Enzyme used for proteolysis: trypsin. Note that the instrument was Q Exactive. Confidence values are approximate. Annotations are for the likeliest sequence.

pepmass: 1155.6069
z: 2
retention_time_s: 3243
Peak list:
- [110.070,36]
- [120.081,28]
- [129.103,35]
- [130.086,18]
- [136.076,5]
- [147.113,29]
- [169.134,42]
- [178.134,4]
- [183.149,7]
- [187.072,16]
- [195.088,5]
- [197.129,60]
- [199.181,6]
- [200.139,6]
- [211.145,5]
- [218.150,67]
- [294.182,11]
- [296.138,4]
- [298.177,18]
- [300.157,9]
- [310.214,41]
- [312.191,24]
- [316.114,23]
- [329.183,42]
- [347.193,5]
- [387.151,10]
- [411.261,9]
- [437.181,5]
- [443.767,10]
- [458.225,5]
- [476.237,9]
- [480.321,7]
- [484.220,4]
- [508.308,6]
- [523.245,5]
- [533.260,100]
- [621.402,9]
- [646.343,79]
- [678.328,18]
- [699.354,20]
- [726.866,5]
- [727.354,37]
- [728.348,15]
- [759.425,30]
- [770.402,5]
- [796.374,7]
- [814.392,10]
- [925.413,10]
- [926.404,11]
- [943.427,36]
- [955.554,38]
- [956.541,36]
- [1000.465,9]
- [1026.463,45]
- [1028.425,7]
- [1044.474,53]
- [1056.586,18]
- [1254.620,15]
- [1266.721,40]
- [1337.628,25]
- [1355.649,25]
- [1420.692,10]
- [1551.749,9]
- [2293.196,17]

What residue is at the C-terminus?
Residue: lysine (K).

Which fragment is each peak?
147.11 (y1) | 218.15 (y2) | 347.19 (y3) | 476.24 (y4) | 533.26 (y5) | 646.34 (y6) | 759.43 (y7) | 955.55 (y9) | 1056.59 (y10) | 1266.72 (y12) | 727.35 (b7) | 814.39 (b8) | 943.43 (b9) | 1044.47 (b10) | 1254.62 (b12) | 1355.65 (b13) | 678.33 (b13++) | 726.87 (b14++) | 129.10 (y1-H2O) | 130.09 (y1-NH3) | 200.14 (y2-H2O) | 329.18 (y3-H2O) | 458.23 (y4-H2O) | 796.37 (b8-H2O) | 925.41 (b9-H2O) | 926.40 (b9-NH3) | 1026.46 (b10-H2O) | 1337.63 (b13-H2O) | 699.35 (a7) | 169.13 (int. PV-CO) | 183.15 (int. PI-CO) | 187.07 (int. GE) | 195.09 (int. GH) | 197.13 (int. PV) | 211.15 (int. PI) | 294.18 (int. TPI-H2O) | 296.14 (int. TGH) | 298.18 (int. TPV) | 300.16 (int. IGE) | 310.21 (int. PVI) | 312.19 (int. TPI) | 316.11 (int. GEE) | 387.15 (int. GEEA) | 411.26 (int. ITPV) | 480.32 (int. PVIIG) | 621.40 (int. PITPVI) | 110.07 (imm(H)) | 120.08 (imm(F))

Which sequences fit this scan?
LGFNTGHSETPITPVIIGEEAK - firm

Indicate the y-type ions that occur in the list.
y1, y2, y3, y4, y5, y6, y7, y9, y10 and y12.

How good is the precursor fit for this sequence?
m/z (calc) = 1155.6024; error = +3.9 ppm.

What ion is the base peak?
Identity of m/z 533.260: y5 - the last 5 residues (GEEAK), charge 1+.